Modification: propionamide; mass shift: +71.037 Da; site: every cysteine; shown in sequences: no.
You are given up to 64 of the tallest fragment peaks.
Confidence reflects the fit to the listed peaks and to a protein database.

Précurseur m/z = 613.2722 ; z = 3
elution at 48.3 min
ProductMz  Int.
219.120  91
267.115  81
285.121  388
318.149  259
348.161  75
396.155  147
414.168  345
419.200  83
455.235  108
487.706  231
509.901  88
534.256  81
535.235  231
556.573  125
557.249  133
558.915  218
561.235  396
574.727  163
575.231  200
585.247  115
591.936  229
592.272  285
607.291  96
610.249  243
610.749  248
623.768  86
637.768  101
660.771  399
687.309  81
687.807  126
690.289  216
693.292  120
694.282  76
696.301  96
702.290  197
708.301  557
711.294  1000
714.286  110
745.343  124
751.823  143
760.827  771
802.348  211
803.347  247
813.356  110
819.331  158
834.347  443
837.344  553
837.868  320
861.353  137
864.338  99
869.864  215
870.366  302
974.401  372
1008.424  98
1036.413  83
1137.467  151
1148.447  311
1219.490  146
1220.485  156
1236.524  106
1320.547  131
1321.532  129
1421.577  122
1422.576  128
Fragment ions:
285.12 → y2 +HE
414.17 → y3 +E
561.24 → y4 +F
708.30 → y5 +F
837.34 → y6 +E
974.40 → y7 +H
487.71 → y7++
1148.45 → y8 +C
574.73 → y8++
1219.49 → y9 +A
610.25 → y9++
1320.55 → y10 +T
660.77 → y10++
1421.58 → y11 +T
711.29 → y11++
760.83 → y12++ +V
834.35 → y13++ +M[+15.9949]
869.86 → y14++ +A
318.15 → b3 +VAM[+15.9949]
396.16 → y3-H2O
690.29 → y5-H2O
819.33 → y6-H2O
702.29 → y11-H2O++
751.82 → y12-H2O++
802.35 → y13-CH4SO++
837.87 → y14-CH4SO++
591.94 → prec-CH4SO+++
348.16 → internal M[+15.9949]VT
419.20 → internal AM[+15.9949]VT
575.23 → y8++ 13C
592.27 → prec-CH4SO+++ 13C
610.75 → y9++ 13C
870.37 → y14++ 13C
1220.49 → y9 13C
1422.58 → y11 13C
First choice: VAM[+15.9949]VTTACHEFFEHE
Conf.: 0.99
Alternative assignments: nothing close
PTMs: oxidation on M3
Elemental formula: C80H116N20O26S2
Error: +7.4 ppm
Matched intensity: 75%
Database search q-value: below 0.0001
Protein match: Protein S100-B (S100B, P04271)
Precursor neutral mass: 1836.795 Da
Cleavage: one end was not made by the enzyme
Order taken from the database: H14-E15

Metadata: The sample material stems from Homo sapiens. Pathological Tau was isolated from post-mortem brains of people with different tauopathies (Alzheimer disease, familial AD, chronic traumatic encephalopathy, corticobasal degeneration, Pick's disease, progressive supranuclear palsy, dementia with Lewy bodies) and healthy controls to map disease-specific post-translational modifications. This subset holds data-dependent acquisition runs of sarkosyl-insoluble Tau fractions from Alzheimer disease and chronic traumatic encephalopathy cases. Sample details: material: cerebral cortex; clinical group: Alzheimer disease; extract: sarkosyl-insoluble fraction. Digestion: trypsin. The peptides were measured on timsTOF Pro.